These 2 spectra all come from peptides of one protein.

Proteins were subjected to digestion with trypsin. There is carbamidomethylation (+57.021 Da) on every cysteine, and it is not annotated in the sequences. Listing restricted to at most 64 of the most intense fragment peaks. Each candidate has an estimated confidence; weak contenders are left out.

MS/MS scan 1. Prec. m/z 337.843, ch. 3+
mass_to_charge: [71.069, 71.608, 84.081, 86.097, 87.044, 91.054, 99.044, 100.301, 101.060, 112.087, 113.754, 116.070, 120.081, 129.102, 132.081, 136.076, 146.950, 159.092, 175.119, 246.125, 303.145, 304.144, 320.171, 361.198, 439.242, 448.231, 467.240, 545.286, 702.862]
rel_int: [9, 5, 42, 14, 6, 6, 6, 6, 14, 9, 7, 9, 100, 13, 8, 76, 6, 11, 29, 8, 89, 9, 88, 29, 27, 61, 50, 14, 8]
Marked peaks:
y(1) +R	175.119
y(2) +W	361.198
y(3) +S	448.231
y(4) +P	545.286
b(2) +YR	320.171
b(3) +F	467.240
b(2)-NH3	303.145
a(3)	439.242
Imm-R-NH3	112.087
Imm-F	120.081
Imm-Y	136.076
Imm-W	159.092
Best candidate: YRFPSWR (confidence 0.99)

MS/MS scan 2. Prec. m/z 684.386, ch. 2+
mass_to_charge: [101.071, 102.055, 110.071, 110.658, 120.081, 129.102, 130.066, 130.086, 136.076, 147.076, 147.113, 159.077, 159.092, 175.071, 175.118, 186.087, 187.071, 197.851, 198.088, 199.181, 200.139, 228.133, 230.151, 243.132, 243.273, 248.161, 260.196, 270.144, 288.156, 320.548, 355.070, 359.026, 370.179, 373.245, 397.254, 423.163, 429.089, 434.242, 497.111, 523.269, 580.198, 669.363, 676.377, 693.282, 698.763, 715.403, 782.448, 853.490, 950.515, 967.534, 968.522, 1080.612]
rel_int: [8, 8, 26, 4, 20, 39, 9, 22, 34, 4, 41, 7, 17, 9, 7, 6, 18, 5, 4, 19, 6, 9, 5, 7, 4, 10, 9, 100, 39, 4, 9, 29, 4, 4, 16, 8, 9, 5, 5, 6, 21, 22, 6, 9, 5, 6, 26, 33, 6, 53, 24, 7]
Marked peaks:
y(1) +K	147.113
y(2) +L	260.196
y(3) +H	397.254
y(6) +SNA	669.363
y(7) +L	782.448
y(8) +A	853.490
y(9) +N	967.534
y(10) +I	1080.612
b(2) +SS	175.071
b(3) +L	288.156
y(1)-H2O	129.102
y(1)-NH3	130.086
y(9)-NH3	950.515
b(3)-H2O	270.144
a(2)	147.076
int NA	186.087
int IN-CO	200.139
int IN	228.133
Imm-H	110.071
Best candidate: SSLINALSNAHLK (confidence 0.99)

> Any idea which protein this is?
Fe(2+) transporter FeoB (feoB, O25396, Helicobacter pylori).

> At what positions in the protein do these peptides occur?
SSLINALSNAHLK (17-29), YRFPSWR (430-436).

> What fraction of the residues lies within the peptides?
The sequence coverage is 20 of 642 residues, equal to 3%.